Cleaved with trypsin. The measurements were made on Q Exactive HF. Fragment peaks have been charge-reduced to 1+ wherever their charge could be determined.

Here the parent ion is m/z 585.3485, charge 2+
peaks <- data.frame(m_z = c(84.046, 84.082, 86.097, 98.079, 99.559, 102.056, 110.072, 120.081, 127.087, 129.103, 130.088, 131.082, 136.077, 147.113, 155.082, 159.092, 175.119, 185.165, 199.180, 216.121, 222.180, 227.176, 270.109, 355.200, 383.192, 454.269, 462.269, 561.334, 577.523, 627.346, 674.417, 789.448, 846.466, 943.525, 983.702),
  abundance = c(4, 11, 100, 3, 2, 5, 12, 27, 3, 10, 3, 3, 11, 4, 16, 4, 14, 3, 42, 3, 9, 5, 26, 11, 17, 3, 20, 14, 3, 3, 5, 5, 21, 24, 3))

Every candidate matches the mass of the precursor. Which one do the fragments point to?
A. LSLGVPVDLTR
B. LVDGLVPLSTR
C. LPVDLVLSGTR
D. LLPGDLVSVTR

Pick D, LLPGDLVSVTR. Matched b and y fragment ions: 1 for A, 1 for B, 1 for C and 8 for D.

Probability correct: 0.99
Annotation: 175.119 (y1); 462.269 (y4); 561.334 (y5); 674.417 (y6); 789.448 (y7); 846.466 (y8); 943.525 (y9); 227.176 (b2); 199.180 (a2); 127.087 (internal-PG-CO); 155.082 (internal-PG); 270.109 (internal-PGD); 383.192 (internal-LPGD); 86.097 (imm. L/I)